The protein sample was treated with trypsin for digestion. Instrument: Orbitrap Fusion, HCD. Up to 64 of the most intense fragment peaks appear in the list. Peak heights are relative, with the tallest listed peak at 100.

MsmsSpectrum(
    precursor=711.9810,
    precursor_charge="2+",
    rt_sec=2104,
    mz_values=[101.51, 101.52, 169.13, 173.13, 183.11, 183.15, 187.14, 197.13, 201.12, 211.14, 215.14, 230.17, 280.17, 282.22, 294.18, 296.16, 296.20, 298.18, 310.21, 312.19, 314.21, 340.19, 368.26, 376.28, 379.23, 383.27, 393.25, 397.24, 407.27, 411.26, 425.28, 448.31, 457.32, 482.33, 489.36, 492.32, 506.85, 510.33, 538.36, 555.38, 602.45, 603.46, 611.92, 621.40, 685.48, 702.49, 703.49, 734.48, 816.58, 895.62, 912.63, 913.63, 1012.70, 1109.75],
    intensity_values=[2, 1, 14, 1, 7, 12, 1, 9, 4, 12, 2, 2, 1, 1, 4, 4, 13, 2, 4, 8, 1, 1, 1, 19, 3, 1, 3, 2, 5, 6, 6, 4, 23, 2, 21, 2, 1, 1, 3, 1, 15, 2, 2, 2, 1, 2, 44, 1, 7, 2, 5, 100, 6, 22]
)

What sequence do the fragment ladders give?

The precursor appears at m/z 711.9810 with charge 2+; its neutral mass is 1421.947 Da.

The y ions, taken from the C-terminus, build up from water plus a proton (19.018):
y1 376.28: +357.26 = K(+229.16)
y2 489.36: +113.08 = L/I
y3 602.45: +113.09 = L/I
y4 703.49: +101.04 = T
y5 816.58: +113.09 = L/I
y6 913.63: +97.05 = P
y7 1012.70: +99.07 = V
y8 1109.75: +97.05 = P
Intact peptide (MH+) less the final y ion: 313.20 = residues not identified by this step

We read the b series from the N-terminus, starting from a proton (1.007):
b2 201.12: +200.11 = a gap that fits L/I + S, or T + V (order open)
b3 314.21: +113.09 = L/I
b4 411.26: +97.05 = P
b5 510.33: +99.07 = V

Result: {200.11}LPVPLTLLK[+229.1629], incomplete where a mass is shown. Read L as L or I.

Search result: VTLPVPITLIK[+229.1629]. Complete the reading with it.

Gap 200.11 -> VT (200.116)
Whole peptide: calculated 1421.942 Da, measured 1421.947.

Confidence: 99%
Matched peaks:
int. PV-CO: 169.13
a(2): 173.13
b(2)-H2O: 183.11
int. LP-CO: 183.15
int. TL-CO: 187.14
int. PV: 197.13
b(2): 201.12
int. LP: 211.14
int. TL: 215.14
cleaved tag: 230.17
int. PVP: 294.18
b(3)-H2O: 296.20
int. LPV: 310.21
int. TLP: 312.19
b(3): 314.21
y(1): 376.28
a(4): 383.27
b(4)-H2O: 393.25
int. LPVP: 407.27
b(4): 411.26
int. PITL: 425.28
y(6)-H2O++: 448.31
y(6)++: 457.32
a(5): 482.33
y(2): 489.36
b(5)-H2O: 492.32
y(7)++: 506.85
b(5): 510.33
int. PITLI: 538.36
y(8)++: 555.38
y(3): 602.45
y(9)++: 611.92
int. PVPITL: 621.40
y(4)-H2O: 685.48
y(4): 703.49
y(5): 816.58
y(6)-H2O: 895.62
y(6): 913.63
y(7): 1012.70
y(8): 1109.75